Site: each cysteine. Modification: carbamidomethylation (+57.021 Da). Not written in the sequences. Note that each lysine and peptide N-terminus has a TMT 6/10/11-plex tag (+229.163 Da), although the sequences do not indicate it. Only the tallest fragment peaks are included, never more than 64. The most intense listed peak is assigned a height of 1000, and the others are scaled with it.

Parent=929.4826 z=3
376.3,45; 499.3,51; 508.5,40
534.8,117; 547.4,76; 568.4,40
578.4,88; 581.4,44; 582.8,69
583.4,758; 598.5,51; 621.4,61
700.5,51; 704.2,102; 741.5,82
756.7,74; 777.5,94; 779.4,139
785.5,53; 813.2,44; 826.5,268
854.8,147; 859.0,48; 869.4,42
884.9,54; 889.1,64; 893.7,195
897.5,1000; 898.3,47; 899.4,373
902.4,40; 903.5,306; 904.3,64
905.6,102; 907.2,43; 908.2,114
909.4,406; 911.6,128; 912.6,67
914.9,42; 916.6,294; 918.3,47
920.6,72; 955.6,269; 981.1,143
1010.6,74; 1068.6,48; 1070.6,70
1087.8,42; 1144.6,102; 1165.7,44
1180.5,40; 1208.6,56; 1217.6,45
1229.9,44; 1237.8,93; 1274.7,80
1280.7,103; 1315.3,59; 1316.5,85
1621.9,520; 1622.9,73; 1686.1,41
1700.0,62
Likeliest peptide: VLRPPGGGSN(deam)FSLGFDEPTEQPVR (98%)
PTMs: deamidation on N10 | Chemical formula: C121[13C]4H193N32[15N]O39 | Calculated monoisotopic mass: 2785.4238 Da | Matched intensity: 42% | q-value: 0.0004 | Measured neutral mass: 2785.426 Da | Stretches of unproven order: L2-R3, P4-N10, F11-S12, P18-E20, P22-R24
Marked peaks:
376.3,45 <n/a>; 499.3,51 <y_4>; 508.5,40 <n/a>
534.8,117 <n/a>; 547.4,76 <n/a>; 568.4,40 <n/a>
578.4,88 <n/a>; 581.4,44 <b_3-17>; 582.8,69 <n/a>
583.4,758 <b_10^2>; 598.5,51 <b_3>; 621.4,61 <n/a>
700.5,51 <b_12^2>; 704.2,102 <n/a>; 741.5,82 <n/a>
756.7,74 <n/a>; 777.5,94 <n/a>; 779.4,139 <n/a>
785.5,53 <b_14^2>; 813.2,44 <n/a>; 826.5,268 <y_7>
854.8,147 <n/a>; 859.0,48 <b_15^2>; 869.4,42 <n/a>
884.9,54 <n/a>; 889.1,64 <n/a>; 893.7,195 <n/a>
897.5,1000 <n/a>; 898.3,47 <n/a>; 899.4,373 <n/a>
902.4,40 <n/a>; 903.5,306 <y_16-18^2>; 904.3,64 <n/a>
905.6,102 <n/a>; 907.2,43 <n/a>; 908.2,114 <n/a>
909.4,406 <n/a>; 911.6,128 <n/a>; 912.6,67 <n/a>
914.9,42 <n/a>; 916.6,294 <b_16^2>; 918.3,47 <n/a>
920.6,72 <n/a>; 955.6,269 <y_8>; 981.1,143 <b_17^2>
1010.6,74 <n/a>; 1068.6,48 <n/a>; 1070.6,70 <y_9>
1087.8,42 <n/a>; 1144.6,102 <b_20^2>; 1165.7,44 <b_10>
1180.5,40 <n/a>; 1208.6,56 <b_21^2>; 1217.6,45 <y_10>
1229.9,44 <y_23^2>; 1237.8,93 <n/a>; 1274.7,80 <y_11>
1280.7,103 <n/a>; 1315.3,59 <n/a>; 1316.5,85 <n/a>
1621.9,520 <y_14>; 1622.9,73 <y_14 iso1>; 1686.1,41 <n/a>
1700.0,62 <b_15-17>

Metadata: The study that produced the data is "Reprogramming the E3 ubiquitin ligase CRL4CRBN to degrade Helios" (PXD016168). Organism of origin: Homo sapiens. The sample: run type: fraction series; strain: Jurkat; material: cells; health: T-cell acute lymphoblastic leukemia cell line; time: 4 hours; tmt channels: vehicle (DMSO) x3, ALV1 1 µM, ALV2 1 µM; fraction: 21. Protease for the digest: trypsin. MS2 spectra: CID, acquired on Orbitrap Fusion Lumos. Low-resolution MS/MS; allow 0.5 m/z on fragment masses.